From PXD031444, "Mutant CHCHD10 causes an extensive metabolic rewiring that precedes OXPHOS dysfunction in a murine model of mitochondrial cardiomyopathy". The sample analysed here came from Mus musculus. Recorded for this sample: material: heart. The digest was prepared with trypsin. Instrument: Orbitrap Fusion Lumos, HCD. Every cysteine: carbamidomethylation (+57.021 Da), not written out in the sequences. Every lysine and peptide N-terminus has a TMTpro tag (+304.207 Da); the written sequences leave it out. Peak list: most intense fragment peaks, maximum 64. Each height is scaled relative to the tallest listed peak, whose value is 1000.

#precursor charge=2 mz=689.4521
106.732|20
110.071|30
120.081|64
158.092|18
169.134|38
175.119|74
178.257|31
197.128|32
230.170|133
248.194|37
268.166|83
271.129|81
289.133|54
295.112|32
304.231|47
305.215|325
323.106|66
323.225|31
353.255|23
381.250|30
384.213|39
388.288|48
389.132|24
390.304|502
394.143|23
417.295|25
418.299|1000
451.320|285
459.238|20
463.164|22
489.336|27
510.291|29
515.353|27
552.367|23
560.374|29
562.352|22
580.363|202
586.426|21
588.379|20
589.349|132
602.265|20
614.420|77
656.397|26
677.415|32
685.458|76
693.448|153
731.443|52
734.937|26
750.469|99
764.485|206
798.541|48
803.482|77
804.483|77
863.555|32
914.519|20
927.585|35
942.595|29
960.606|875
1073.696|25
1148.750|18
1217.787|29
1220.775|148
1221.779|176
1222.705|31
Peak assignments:
  451.320 y1
  580.363 y2
  693.448 y3
  764.485 y4
  863.555 y5
  960.606 y6
  418.299 b1
  515.353 b2
  614.420 b3
  685.458 b4
  798.541 b5
  927.585 b6
  562.352 y2-H2O
  942.595 y6-H2O
  390.304 a1
  586.426 a3
  169.134 internal-PV-CO
  197.128 internal-PV
  268.166 internal-PVA
  381.250 internal-PVAI
  510.291 internal-PVAIE
  305.215 whole tag
Sequences that fit:
* IPVAIEK (65%)
* LPVALEK (35%)
The sequence fits with Ile and with Leu.